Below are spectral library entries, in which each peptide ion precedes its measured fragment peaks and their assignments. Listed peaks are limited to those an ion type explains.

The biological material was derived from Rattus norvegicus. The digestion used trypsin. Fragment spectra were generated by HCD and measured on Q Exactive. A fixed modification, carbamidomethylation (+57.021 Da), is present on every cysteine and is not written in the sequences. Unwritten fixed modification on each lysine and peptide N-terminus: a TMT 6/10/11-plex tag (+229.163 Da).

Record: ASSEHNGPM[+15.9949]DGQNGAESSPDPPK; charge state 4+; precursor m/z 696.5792
102.055 41 Imm-E
110.071 30 Imm-H
185.092 70 internal-SP
213.086 224 internal-PD
230.170 236 intact tag
237.168 162 y2(2+)
285.694 889 y3(2+)
376.275 547 y1
388.237 42 b2
428.208 42 b6(2+)
473.328 999 y2
475.271 26 b3
505.252 26 b8(2+)
570.380 809 y3
685.405 25 y4
713.376 46 a5
741.369 180 b5
855.414 160 b6
912.437 144 b7
Reliability: almost certain, 99%